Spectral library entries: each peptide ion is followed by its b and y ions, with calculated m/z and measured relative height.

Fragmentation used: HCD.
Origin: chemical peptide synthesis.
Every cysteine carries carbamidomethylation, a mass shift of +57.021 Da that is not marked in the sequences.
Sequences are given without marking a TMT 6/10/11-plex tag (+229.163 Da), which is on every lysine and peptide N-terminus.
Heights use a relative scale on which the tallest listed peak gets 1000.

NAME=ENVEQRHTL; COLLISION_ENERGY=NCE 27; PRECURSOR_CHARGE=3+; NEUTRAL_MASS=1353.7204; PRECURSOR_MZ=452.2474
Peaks
132.102, 130 y1; 233.150, 540 y2
327.688, 260 y5^2; 359.213, 140 b1
370.208, 50 y3; 392.209, 30 y6^2
473.256, 1000 b2; 493.267, 540 b6^2
526.310, 120 y4; 561.796, 900 b7^2
572.324, 450 b3; 612.320, 160 b8^2
654.368, 360 y5; 701.367, 340 b4
783.411, 170 y6; 829.425, 30 b5
$$$$

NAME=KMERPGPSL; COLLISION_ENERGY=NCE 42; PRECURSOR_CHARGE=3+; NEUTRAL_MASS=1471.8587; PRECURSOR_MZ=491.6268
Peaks
132.102, 265 y1; 219.134, 206 y2
294.218, 441 b1^2; 316.187, 588 y3
359.738, 471 b2^2; 373.208, 147 y4
424.259, 1000 b3^2; 470.261, 588 y5
502.310, 118 b4^2; 550.836, 29 b5^2
579.347, 118 b6^2; 587.428, 88 b1
626.362, 206 y6; 671.389, 29 b8^2
755.405, 88 y7; 847.511, 88 b3
886.445, 235 y8
$$$$

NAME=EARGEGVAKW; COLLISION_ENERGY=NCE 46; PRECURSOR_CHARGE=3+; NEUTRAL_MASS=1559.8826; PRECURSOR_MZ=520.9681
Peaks
205.097, 183 y1; 293.679, 167 b3^2
359.213, 1000 b1; 386.711, 217 b5^2
415.222, 383 b6^2; 430.250, 567 b2
464.756, 217 b7^2; 500.275, 133 b8^2
562.355, 683 y2; 586.351, 200 b3
601.846, 300 y9^2; 633.392, 950 y3
732.461, 183 y4; 772.415, 217 b5
789.482, 400 y5; 829.437, 317 b6
928.505, 267 b7; 975.546, 183 y7
999.542, 550 b8
$$$$

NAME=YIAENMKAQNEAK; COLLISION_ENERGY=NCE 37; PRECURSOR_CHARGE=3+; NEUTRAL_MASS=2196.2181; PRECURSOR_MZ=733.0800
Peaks
376.276, 622 y1; 393.234, 1000 b1
447.313, 585 y2; 506.318, 561 b2
576.355, 281 y3; 577.355, 342 b3
623.880, 159 y7^2; 654.873, 488 b7^2
689.400, 207 y8^2; 690.398, 720 y4
706.397, 378 b4; 746.421, 366 y9^2
754.421, 281 b9^2; 810.943, 183 y10^2
811.442, 366 b10^2; 818.457, 305 y5
820.440, 390 b5; 846.461, 512 y11^2
875.964, 354 b11^2; 889.494, 585 y6
903.003, 415 y12^2; 911.482, 171 b12^2
951.481, 171 b6; 1246.752, 73 y7
1379.776, 37 b8
$$$$

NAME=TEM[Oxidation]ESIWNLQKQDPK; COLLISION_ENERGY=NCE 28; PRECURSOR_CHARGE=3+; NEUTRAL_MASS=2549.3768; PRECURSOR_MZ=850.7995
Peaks
331.218, 27 b1; 376.276, 54 y1
460.260, 54 b2; 473.328, 1000 y2
537.340, 27 y5^2; 588.355, 27 y3
601.369, 27 y6^2; 657.911, 27 y7^2
714.932, 27 y8^2; 716.414, 27 y4
807.972, 54 y9^2; 908.030, 27 y11^2
917.992, 27 b11^2; 1039.535, 351 b13^2
$$$$

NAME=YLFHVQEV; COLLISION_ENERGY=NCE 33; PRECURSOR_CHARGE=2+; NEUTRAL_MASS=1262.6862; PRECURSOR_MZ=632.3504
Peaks
118.086, 90 y1; 247.129, 20 y2
375.187, 90 y3; 393.234, 70 b1
395.726, 1000 b4^2; 445.260, 310 b5^2
474.256, 20 y4; 506.318, 160 b2
509.290, 540 b6^2; 573.811, 360 b7^2
611.315, 30 y5; 653.386, 630 b3
790.445, 460 b4; 889.513, 170 b5
1017.572, 10 b6
$$$$

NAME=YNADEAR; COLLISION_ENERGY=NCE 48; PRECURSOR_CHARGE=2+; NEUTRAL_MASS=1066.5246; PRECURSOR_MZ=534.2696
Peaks
175.119, 1000 y1; 246.156, 970 y2
375.199, 500 y3; 393.234, 250 b1
507.276, 390 b2; 578.314, 230 b3
675.306, 100 y6; 693.341, 660 b4
822.383, 80 b5
$$$$

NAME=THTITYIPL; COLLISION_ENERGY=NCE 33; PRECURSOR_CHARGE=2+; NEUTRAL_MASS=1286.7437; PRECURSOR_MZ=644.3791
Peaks
229.155, 1000 y2; 341.708, 90 b4^2
342.239, 20 y3; 392.232, 340 b5^2
468.277, 40 b2; 473.763, 150 b6^2
530.305, 30 b7^2; 569.324, 70 b3
682.409, 100 b4; 783.456, 140 b5
946.520, 330 b6; 1059.604, 280 b7
$$$$

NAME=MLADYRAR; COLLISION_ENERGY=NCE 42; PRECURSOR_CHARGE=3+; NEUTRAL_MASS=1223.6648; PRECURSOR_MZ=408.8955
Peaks
175.119, 300 y1; 201.632, 50 y3^2
246.156, 290 y2; 283.164, 1000 y4^2
361.211, 400 b1; 376.196, 10 y6^2
432.738, 30 y7^2; 474.295, 200 b2
545.332, 70 b3; 565.320, 20 y4
660.359, 100 b4
$$$$